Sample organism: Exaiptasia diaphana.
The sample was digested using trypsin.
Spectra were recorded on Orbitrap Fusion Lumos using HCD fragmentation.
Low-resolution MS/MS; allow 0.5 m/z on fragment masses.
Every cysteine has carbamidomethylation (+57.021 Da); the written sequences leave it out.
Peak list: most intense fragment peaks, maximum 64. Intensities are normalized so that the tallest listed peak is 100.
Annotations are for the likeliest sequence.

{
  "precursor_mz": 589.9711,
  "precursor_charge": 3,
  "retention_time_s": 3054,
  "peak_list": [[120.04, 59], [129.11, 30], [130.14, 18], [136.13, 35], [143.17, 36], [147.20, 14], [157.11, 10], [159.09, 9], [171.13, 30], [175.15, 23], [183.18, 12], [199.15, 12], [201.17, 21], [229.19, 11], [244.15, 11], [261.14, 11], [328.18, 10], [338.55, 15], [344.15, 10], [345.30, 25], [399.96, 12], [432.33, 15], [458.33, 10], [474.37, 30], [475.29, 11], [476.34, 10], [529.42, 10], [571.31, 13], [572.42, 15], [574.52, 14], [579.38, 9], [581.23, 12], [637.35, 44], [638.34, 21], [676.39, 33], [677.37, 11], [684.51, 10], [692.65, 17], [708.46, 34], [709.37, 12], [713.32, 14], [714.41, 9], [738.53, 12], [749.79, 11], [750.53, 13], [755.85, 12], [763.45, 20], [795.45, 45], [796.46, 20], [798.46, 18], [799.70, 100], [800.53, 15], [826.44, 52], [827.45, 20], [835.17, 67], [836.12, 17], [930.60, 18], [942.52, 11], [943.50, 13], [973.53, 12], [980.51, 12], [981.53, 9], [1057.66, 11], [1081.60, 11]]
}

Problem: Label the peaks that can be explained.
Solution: 799.70 [y14^2] | 835.17 [y15^2] | 120.04 [immonium F] | 826.44 [b8] | 795.45 [y7] | 637.35 [y5] | 143.17 [a2] | 136.13 [immonium Y] | 708.46 [y6] | 171.13 [b2] | 474.37 [y4] | 345.30 [y3] | 175.15 [y1] | 796.46 [y7+i] | 827.45 [b8+i] | 692.65 [y12^2] | 713.32 [b7] | 973.53 [b9] | 709.37 [y6+i] | 749.79 [y13^2] | 942.52 [y8] | 475.29 [y4+i] | 157.11 [y1-H2O]

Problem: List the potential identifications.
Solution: VAVDRDGLFSAYEAVR [almost certain]

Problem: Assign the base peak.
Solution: At m/z 799.70 the ion is y14^2, which denotes the last 14 residues (VDRDGLFSAYEAVR), charge 2+.

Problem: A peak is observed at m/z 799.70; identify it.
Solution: Ion: y14^2. m/z: 799.70. Corresponds to the last 14 residues (VDRDGLFSAYEAVR), charge 2+.

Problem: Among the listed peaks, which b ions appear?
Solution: b2, b7, b8 and b9.

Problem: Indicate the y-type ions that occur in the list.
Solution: y1, y3, y4, y5, y6, y7, y8, y12, y13, y14 and y15.